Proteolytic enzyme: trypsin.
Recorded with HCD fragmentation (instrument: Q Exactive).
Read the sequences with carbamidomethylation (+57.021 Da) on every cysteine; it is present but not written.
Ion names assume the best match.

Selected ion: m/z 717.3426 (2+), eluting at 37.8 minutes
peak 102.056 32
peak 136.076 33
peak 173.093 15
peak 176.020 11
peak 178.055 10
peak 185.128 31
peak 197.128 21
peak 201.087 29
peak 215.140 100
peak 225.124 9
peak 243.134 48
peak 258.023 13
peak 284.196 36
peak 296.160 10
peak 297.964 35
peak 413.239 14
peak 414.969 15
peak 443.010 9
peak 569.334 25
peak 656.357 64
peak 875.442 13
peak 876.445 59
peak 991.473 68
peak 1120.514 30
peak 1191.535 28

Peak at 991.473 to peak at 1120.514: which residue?
Difference 129.041, in line with glutamate (E) (residue mass 129.043).

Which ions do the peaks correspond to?
185.128 [y1 +R(+10.01)], 284.196 [y2 +V], 413.239 [y3 +E], 569.334 [y5 +GV], 656.357 [y6 +S], 876.445 [y8 +GY], 991.473 [y9 +D], 1120.514 [y10 +E], 243.134 [b2 +EL], 225.124 [b2-H2O], 296.160 [b3-H2O], 102.056 [a1], 215.140 [a2], 173.093 [internal AE-CO], 201.087 [internal AE], 136.076 [Imm-Y]

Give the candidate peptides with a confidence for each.
ELAEDGYSGVEVR(+10.01) (confident, 99%)

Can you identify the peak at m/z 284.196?
m/z 284.196 is labelled y2, which refers to the last 2 residues (VR), charge 1+.

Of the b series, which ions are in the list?
b2.